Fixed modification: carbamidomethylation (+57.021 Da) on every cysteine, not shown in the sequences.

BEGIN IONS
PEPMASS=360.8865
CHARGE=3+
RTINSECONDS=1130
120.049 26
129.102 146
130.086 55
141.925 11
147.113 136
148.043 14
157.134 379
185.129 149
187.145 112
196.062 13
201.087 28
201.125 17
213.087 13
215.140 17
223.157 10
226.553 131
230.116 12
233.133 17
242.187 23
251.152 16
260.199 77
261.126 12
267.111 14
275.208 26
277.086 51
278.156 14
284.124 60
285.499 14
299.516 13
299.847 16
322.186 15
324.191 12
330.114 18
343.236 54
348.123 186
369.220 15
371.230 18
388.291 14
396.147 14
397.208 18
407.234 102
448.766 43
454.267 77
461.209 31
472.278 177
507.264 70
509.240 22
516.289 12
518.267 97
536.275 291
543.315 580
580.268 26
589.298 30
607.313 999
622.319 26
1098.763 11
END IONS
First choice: AIHEELIKK
Probability: 95%
Mass error: +3.5 ppm
Matched intensity: 22%
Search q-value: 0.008
Protein match: EDD domain protein, DegV family (Ferpe_0426, H9UAM3)
Position in protein: 217-225
Species: Fervidobacterium pennivorans
Measured neutral mass: 1079.638 Da
Peak assignments: 129.102 = y1-H2O, 130.086 = y1-NH3, 147.113 = y1, 157.134 = a2, 185.129 = b2, 275.208 = y2, 322.186 = b3, 371.230 = y6-H2O++, 388.291 = y3, 448.766 = y7++, 580.268 = b5

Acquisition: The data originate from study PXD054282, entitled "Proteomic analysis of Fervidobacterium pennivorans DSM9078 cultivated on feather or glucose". Sample species: Fervidobacterium pennivorans DSM 9078. The sample: strain: DSM 9078; genome: CP003260. Proteolysis: trypsin. The experiment used Orbitrap Exploris 480 as its mass spectrometer.